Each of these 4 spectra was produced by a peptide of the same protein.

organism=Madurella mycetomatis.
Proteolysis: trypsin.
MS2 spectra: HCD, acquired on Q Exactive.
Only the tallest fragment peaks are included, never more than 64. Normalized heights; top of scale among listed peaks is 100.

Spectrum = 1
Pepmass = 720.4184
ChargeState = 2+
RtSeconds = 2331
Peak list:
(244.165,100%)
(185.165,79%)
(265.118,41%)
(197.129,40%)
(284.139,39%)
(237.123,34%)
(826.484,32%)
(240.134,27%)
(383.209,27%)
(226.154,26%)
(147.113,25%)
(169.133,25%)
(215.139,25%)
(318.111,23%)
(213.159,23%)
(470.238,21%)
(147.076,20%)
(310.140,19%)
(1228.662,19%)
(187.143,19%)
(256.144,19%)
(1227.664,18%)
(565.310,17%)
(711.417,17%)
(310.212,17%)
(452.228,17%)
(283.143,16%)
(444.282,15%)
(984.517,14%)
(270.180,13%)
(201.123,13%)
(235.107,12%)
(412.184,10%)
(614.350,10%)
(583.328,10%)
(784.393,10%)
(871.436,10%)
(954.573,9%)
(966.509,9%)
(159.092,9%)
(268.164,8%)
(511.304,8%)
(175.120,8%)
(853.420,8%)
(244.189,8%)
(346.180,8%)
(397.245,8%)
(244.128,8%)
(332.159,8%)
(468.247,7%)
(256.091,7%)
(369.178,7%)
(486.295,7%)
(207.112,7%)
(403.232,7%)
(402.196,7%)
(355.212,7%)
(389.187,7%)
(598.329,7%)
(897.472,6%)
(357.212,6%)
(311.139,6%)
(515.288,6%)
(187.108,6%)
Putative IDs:
1. VIGSEKPWVSLPK (prob. 99%)
Ions assigned: y1 = 147.113, y2 = 244.165, y4 = 444.282, y7 = 826.484, y8 = 954.573, y11 = 1227.664, b2 = 213.159, b3 = 270.180, b4 = 357.212, b6 = 614.350, b8 = 897.472, y2-18 = 226.154, b5-18 = 468.247, a2 = 185.165, internal PWV = 383.209, internal VSLP = 397.245, internal GSEK = 402.196, internal PWVS = 470.238, internal KPWV = 511.304, imm. W = 159.092, y11 iso1 = 1228.662

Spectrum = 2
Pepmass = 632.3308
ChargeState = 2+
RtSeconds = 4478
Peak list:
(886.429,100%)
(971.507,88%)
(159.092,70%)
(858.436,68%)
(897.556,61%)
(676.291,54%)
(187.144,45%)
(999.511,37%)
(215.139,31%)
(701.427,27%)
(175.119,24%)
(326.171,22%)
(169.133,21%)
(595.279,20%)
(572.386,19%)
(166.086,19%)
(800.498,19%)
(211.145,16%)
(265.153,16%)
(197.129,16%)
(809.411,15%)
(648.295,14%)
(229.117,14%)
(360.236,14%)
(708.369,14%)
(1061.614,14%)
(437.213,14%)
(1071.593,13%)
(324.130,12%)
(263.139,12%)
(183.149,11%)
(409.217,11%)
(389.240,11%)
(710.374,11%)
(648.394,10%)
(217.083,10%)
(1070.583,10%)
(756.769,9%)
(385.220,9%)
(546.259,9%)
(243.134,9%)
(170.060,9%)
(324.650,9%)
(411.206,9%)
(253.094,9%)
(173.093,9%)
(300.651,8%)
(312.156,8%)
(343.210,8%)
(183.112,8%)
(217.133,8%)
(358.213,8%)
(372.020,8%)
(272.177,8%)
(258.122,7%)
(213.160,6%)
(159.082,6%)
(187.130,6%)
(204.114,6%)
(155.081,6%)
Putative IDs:
1. LRDC(cam)MPLIVF (prob. 99%)
Ions assigned: y1 = 166.086, y2 = 265.153, b3 = 385.220, b5 = 676.291, b7 = 886.429, b8 = 999.511, a5 = 648.295, a7 = 858.436

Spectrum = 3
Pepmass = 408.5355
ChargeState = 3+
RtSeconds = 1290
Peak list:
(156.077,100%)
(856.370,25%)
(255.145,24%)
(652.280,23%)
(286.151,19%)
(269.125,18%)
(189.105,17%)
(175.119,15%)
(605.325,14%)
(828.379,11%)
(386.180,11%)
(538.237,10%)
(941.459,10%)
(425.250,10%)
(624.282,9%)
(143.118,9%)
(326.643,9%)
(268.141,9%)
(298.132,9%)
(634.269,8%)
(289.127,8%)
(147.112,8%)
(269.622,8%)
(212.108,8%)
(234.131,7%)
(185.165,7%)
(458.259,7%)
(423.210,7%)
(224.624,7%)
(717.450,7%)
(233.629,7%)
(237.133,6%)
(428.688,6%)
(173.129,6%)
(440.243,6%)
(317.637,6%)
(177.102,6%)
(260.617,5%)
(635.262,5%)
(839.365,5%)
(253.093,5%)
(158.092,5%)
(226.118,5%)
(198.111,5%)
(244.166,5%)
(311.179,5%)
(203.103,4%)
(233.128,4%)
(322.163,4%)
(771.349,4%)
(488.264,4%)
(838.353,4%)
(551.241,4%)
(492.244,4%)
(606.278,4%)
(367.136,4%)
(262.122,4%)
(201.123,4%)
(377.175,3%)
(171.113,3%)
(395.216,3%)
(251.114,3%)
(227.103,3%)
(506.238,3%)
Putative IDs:
1. ERHDGGFGIVH (prob. 99%)
Ions assigned: y1 = 156.077, y2 = 255.145, y4 = 425.250, b2 = 286.151, b3 = 423.210, b3^2+ = 212.108, b4 = 538.237, b4^2+ = 269.622, b5^2+ = 298.132, b6 = 652.280, b6^2+ = 326.643, b8 = 856.370, b8^2+ = 428.688, y2-18 = 237.133, b2-18 = 268.141, b2-17 = 269.125, b3-18^2+ = 203.103, b4-18^2+ = 260.617, b5-18^2+ = 289.127, b6-18 = 634.269, b6-18^2+ = 317.637, b8-18 = 838.353, a3 = 395.216, a6 = 624.282, a8 = 828.379, internal GI-28 = 143.118, internal GI = 171.113, internal HD = 253.093, internal HDGG = 367.136

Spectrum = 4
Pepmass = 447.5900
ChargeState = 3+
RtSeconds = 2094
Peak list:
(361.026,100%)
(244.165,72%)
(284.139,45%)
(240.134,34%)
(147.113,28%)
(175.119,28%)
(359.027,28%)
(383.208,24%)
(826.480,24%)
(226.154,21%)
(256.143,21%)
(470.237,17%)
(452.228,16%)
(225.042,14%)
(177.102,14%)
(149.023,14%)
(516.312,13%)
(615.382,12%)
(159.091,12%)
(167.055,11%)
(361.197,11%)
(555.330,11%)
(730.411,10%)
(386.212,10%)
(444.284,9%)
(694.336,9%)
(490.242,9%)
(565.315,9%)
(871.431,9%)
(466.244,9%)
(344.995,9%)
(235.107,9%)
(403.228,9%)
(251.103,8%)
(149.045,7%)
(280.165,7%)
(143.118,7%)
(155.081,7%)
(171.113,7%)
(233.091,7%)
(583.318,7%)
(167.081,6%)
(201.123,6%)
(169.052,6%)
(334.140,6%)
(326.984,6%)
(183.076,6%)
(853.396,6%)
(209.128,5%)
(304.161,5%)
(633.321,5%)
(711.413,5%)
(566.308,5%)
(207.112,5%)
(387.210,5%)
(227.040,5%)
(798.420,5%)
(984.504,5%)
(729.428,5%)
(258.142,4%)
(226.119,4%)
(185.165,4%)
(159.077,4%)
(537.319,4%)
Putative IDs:
1. IGSEKPWVSLPK (prob. 99%)
Ions assigned: y1 = 147.113, y2 = 244.165, y4 = 444.284, y6 = 729.428, y7 = 826.480, b2 = 171.113, b3 = 258.142, b7 = 798.420, b9 = 984.504, y2-18 = 226.154, y6-18 = 711.413, b3-18 = 240.134, a2 = 143.118, internal PWV = 383.208, internal PWVS = 470.237, internal PWVSL = 583.318, imm. W = 159.091

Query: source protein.
40S ribosomal protein S4 (MMYC01_200788, A0A175WHN2).

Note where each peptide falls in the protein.
LRDCMPLIVF (38-47), ERHDGGFGIVH (199-209), VIGSEKPWVSLPK (227-239), IGSEKPWVSLPK (228-239).

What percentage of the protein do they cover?
13% of the protein: 34 of 262 residues.